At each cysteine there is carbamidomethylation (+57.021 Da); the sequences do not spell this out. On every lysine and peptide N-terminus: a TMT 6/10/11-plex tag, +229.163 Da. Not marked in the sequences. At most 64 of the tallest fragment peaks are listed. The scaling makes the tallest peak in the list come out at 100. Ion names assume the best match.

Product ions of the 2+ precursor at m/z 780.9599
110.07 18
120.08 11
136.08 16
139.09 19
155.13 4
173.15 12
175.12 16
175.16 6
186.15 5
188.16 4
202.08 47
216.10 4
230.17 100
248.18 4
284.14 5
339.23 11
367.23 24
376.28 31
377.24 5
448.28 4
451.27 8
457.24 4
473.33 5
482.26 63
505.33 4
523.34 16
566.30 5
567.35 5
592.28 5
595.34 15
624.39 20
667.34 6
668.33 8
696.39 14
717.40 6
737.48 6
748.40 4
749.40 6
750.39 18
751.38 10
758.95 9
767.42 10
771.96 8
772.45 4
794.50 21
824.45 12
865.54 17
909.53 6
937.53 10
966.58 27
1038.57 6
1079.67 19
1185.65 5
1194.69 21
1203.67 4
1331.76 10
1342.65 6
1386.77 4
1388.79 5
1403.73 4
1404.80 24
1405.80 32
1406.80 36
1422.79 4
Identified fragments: 376.28 is y1, 523.34 is y2, 624.39 is y3, 737.48 is y4, 794.50 is y5, 865.54 is y6, 966.58 is y7, 1079.67 is y8, 1194.69 is y9, 367.23 is b1, 482.26 is b2, 595.34 is b3, 696.39 is b4, 767.42 is b5, 824.45 is b6, 937.53 is b7, 1038.57 is b8, 1185.65 is b9, 339.23 is a1, 567.35 is a3, 909.53 is a7, 771.96 is prec-H2O^2+, 772.45 is prec-NH3^2+, 110.07 is imm. H, 120.08 is imm. F, 230.17 is intact tag
Best hit: HDITAGLTFK - 99%
PTMs: only the fixed ones; Formula: C66[13C]8H119N15[15N]2O19; Theoretical neutral mass: 1559.9077 Da; Precursor mass error: -1.6 ppm; Cleavages seen: 9 of 9

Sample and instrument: Taxon: Chryseobacterium sp. P567. Sample conditions: strain: WX1; material: cells; time: 24 h; medium: doxycycline degradation medium. Digestion was done with trypsin. Instrument and fragmentation method: Orbitrap Exploris 480, HCD.